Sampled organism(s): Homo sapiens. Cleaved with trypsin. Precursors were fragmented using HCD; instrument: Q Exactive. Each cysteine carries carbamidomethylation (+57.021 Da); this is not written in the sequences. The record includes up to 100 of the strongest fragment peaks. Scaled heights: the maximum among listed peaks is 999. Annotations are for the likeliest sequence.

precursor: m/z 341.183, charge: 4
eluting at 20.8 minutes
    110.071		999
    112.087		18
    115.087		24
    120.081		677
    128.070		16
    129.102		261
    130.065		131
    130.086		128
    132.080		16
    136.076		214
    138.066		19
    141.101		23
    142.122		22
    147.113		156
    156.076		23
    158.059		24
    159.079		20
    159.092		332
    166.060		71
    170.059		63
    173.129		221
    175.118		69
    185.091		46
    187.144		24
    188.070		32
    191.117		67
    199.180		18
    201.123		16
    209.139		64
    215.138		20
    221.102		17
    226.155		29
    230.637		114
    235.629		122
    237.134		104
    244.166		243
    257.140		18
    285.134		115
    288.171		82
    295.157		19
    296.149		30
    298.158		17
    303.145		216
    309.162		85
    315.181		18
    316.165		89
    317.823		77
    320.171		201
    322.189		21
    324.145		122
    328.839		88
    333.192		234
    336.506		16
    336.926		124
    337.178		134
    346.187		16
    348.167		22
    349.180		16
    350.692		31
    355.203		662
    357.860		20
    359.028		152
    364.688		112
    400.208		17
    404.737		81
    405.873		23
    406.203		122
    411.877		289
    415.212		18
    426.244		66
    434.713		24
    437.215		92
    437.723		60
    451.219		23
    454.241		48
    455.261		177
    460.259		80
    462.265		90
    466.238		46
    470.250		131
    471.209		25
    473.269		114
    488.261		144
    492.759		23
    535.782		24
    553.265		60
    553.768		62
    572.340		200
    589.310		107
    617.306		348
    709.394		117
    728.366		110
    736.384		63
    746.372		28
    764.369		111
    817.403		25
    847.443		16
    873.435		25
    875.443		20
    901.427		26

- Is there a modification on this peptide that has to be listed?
  Negative.

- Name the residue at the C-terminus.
  Residue: lysine (K).

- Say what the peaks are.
  110.07 [imm. H] | 120.08 [imm. F] | 617.31 [y9++] | 159.09 [imm. W] | 411.88 [y9+++] | 129.10 [y1-H2O] | 333.19 [y2] | 136.08 [imm. Y] | 320.17 [internal YR] | 147.11 [y1] | 488.26 [internal YRPA] | 337.18 [prec-NH3++++ M+1] | 470.25 [y3] | 130.09 [y1-NH3] | 336.93 [prec-NH3++++] | 324.15 [internal HW] | 235.63 [y3++] | 285.13 [internal FH] | 364.69 [b6-NH3++] | 728.37 [b6-NH3] | 316.17 [y2-NH3] | 309.16 [y4++] | 454.24 [internal RPAE] | 296.15 [internal HW-CO] | 746.37 [y5] | 817.40 [y6] | 535.78 [y8++] | 405.87 [b9+++] | 875.44 [b7-NH3] | 257.14 [internal FH-CO] | 315.18 [y2-H2O] | 112.09 [imm. R-NH3] | 298.16 [b7+++]

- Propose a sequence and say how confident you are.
  KYRPAEFHWK (99%)

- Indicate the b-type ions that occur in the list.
  b7 and b9.

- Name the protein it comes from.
  Calsyntenin-1 (CLSTN1, O94985), residues 440 to 449.